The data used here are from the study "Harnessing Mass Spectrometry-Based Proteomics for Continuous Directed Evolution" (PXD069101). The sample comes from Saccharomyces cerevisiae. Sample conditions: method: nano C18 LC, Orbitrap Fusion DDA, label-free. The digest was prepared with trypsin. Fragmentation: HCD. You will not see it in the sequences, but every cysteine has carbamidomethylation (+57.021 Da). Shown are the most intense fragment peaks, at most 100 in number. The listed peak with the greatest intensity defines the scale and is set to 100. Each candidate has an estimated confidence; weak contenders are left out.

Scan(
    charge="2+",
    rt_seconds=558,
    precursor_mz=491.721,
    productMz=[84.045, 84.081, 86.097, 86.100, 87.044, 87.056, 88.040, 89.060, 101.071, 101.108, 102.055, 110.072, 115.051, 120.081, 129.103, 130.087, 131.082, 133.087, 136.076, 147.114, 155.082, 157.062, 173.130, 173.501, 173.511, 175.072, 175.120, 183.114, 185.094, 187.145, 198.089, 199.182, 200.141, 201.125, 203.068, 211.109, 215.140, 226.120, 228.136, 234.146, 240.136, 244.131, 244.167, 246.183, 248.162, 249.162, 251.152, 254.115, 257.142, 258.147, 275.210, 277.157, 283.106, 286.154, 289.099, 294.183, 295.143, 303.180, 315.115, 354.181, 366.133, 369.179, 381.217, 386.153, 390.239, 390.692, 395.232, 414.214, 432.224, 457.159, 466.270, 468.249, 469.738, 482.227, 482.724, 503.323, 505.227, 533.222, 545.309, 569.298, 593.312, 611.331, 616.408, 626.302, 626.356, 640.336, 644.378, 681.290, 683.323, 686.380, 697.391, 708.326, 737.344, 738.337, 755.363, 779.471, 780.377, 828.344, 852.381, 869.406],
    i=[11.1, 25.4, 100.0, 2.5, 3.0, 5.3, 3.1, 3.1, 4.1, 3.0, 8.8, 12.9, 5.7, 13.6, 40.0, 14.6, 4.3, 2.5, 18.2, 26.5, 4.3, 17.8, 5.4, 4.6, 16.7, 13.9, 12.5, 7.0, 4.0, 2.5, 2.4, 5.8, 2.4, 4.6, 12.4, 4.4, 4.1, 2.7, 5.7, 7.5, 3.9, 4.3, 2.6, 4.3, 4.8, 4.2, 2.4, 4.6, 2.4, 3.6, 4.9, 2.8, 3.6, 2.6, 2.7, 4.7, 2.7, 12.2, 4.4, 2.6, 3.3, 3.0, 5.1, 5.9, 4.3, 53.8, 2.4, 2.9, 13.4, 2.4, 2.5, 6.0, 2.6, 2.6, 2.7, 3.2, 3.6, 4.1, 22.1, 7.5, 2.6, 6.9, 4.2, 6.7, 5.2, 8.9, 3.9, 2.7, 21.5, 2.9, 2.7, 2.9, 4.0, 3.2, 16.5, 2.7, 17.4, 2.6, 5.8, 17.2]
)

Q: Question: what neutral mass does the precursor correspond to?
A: Mass (neutral) 981.427 Da, computed as (m/z − 1.00728) × 2.

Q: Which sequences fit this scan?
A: SDPGCAFTK
Match confidence: 99%

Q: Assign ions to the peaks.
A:
ion	m/z
immonium K-NH3	84.081
immonium D	88.040
immonium K	101.108
immonium F	120.081
y1-H2O	129.103
y1-NH3	130.087
y1	147.114
a2	175.072
b2	203.068
y2	248.162
int GCA	289.099
int PGC	315.115
int PGCA	386.153
y7++	390.692
y3	395.232
y4	466.270
int PGCAF	533.222
y5	626.302
y6	683.323
y7	780.377